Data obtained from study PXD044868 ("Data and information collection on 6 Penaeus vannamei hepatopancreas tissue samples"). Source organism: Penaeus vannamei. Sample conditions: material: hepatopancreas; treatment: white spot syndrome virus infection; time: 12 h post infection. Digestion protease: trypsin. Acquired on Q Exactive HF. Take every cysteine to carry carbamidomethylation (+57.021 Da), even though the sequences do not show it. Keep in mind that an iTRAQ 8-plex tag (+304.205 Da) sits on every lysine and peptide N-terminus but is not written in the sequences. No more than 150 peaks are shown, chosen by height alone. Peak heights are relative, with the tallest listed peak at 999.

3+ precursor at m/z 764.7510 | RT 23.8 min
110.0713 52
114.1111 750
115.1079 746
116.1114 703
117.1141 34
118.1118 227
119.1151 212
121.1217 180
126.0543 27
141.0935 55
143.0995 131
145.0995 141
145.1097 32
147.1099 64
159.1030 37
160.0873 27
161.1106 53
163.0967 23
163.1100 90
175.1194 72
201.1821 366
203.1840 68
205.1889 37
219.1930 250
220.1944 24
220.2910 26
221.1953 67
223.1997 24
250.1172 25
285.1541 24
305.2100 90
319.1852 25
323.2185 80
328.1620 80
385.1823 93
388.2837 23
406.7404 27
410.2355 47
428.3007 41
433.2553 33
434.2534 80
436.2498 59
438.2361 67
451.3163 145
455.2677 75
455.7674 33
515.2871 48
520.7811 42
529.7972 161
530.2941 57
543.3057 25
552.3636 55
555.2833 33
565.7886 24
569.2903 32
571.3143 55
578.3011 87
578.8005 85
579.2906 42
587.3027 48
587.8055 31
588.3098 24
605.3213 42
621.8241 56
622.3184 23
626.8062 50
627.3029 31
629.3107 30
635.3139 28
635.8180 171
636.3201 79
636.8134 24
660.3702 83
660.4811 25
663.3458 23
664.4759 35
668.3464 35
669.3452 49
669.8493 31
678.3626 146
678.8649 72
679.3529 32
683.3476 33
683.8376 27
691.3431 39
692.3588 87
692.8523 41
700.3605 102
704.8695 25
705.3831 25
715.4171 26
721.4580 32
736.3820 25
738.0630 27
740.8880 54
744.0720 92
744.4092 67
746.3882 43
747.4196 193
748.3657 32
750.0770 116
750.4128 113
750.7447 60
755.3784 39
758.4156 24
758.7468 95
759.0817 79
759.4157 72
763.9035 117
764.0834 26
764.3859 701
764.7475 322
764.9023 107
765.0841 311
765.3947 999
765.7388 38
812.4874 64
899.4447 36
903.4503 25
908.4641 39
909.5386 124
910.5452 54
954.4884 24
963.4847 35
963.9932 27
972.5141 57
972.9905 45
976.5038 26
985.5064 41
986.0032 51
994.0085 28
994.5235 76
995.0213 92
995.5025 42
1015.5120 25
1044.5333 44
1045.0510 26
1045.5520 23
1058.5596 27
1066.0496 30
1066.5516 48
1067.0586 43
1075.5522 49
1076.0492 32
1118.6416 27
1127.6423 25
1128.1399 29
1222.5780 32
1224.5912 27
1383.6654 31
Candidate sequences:
  EHKDNLPPYTK with a calcium ion in place of two protons (+37.947 Da); the site is not settled 90%
Observed mass: 2291.231 Da
Fragment matches:
110.0713	immonium H
114.1111	reporter ion
115.1079	reporter ion
116.1114	reporter ion
117.1141	reporter ion
118.1118	reporter ion
119.1151	reporter ion
121.1217	reporter ion
305.2100	intact tag
406.7404	y4++
434.2534	b1
451.3163	y1
455.2677	y5++
455.7674	y5++ isotope
552.3636	y2
571.3143	b2
626.8062	b5-H2O++
627.3029	b5-H2O++ isotope
635.8180	b5++
636.3201	b5++ isotope
636.8134	y8-NH3++
683.3476	b6-H2O++
683.8376	b6-NH3++
692.3588	b6++
715.4171	y3
740.8880	b7++
758.7468	parent-H2O+++
759.0817	parent-H2O+++ isotope
759.4157	parent-H2O+++ 2nd isotope
764.7475	parent+++
765.0841	parent+++ isotope
812.4874	y4
909.5386	y5
910.5452	y5 isotope
1118.6416	y7-H2O